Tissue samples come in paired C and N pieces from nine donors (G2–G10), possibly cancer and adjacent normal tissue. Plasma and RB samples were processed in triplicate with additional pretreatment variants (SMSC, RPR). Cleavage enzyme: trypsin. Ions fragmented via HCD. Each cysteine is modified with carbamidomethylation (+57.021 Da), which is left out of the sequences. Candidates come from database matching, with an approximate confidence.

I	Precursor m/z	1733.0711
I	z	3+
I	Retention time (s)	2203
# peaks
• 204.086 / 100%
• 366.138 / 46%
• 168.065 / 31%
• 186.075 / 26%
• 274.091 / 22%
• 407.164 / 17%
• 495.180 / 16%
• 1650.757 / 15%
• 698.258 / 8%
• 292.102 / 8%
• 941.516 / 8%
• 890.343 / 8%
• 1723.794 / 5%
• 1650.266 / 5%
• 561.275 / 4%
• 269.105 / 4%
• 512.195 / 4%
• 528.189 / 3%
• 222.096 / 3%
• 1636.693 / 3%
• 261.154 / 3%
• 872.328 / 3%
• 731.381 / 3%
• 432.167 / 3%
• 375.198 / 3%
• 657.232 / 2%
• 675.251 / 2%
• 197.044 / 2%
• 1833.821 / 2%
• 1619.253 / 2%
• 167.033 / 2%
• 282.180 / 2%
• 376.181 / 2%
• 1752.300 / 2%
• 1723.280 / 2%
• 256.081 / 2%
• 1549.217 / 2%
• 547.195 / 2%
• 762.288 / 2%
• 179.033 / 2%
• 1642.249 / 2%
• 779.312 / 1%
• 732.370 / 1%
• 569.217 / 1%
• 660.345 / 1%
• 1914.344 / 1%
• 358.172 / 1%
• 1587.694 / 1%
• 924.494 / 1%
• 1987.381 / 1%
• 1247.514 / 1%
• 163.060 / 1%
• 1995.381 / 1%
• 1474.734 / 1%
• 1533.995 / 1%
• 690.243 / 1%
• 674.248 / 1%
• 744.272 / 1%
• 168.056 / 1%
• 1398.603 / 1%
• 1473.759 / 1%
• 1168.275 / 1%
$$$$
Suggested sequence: MHYDQSQPPYYN(+2100.76)VTAM(+15.99)NVPIAVWNGGK, 90%
Modifications: an N-glycan of composition HexNAc5Hex4Fuc1NeuAc1 on N12 and oxidation on M16 | Chemical formula: C220H334N42O98S2 | Calculated monoisotopic mass: 5196.1884 Da | Precursor error: +0.6 ppm | Intensity explained: 79% | Measured neutral mass: 5196.191 Da | Residues the ladder does not order: M1-H2, P8-Y10, Y11-V13, T14-V18, P19-I20, G25-K27
Fragment assignments: 168.065: HexNAc-2H2O; 186.075: HexNAc-H2O; 204.086: HexNAc; 261.154: y3; 269.105: b2; 274.091: NeuAc-H2O; 282.180: int PIA; 292.102: NeuAc; 358.172: y4-NH3; 366.138: HexHexNAc; 375.198: y4; 432.167: b3; 512.195: HexHexNAcFuc; 528.189: Hex2HexNAc; 547.195: b4; 561.275: y5; 657.232: HexHexNAcNeuAc; 660.345: y6; 675.251: b5; 731.381: y7; 744.272: b6-H2O; 762.288: b6; 872.328: b7-H2O; 890.343: b7; 924.494: y9-NH3; 941.516: y9; 1247.514: b10; 1473.759: y14; 1650.266: Y1(2+); 1650.757: Y1(2+) isotope; 1723.280: Y1+Fuc(2+); 1723.794: Y1+Fuc(2+) isotope